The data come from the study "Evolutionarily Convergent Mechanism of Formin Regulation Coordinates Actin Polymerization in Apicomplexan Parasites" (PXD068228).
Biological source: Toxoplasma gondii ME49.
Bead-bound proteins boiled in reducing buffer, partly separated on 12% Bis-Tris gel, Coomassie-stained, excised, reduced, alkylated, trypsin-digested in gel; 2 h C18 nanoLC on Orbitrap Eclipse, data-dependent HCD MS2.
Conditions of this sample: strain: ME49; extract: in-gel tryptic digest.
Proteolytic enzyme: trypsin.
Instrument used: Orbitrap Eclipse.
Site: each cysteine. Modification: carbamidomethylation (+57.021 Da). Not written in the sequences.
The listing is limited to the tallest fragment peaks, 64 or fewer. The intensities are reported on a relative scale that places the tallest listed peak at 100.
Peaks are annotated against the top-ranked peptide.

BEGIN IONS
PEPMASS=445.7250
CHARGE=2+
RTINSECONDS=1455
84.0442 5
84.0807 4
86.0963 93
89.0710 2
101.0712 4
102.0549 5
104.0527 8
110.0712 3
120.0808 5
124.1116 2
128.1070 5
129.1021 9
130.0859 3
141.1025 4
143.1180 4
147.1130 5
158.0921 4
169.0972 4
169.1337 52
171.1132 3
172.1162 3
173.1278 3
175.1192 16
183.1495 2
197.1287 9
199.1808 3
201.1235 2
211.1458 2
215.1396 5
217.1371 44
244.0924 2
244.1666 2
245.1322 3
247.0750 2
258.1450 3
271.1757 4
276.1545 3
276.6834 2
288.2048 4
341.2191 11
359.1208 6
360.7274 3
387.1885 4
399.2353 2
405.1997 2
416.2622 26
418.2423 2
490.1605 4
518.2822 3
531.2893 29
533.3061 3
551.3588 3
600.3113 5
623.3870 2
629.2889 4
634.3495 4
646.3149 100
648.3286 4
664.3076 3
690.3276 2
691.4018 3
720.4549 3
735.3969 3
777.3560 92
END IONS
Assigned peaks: 84.0442: immonium Q-NH3 | 86.0963: immonium L/I | 101.0712: immonium Q | 104.0527: immonium M | 158.0921: y1-NH3 | 175.1192: y1 | 217.1371: a2 | 244.0924: internal DQ | 245.1322: b2 | 247.0750: internal MD | 271.1757: y2-NH3 | 288.2048: y2 | 359.1208: internal DDQ | 399.2353: y3-NH3 | 416.2622: y3 | 490.1605: internal MDDQ | 531.2893: y4 | 629.2889: y5-NH3 | 646.3149: y5 | 777.3560: y6
Peptide: IMDDQIR
Chance of being right: 0.99
Mods: none | Calculated mass: 889.4328 Da | Share of listed intensity explained: 68% | Bond coverage: 6 of 6 | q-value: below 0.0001 | Neutral mass: 889.435 Da | Residues whose order the peaks leave open: none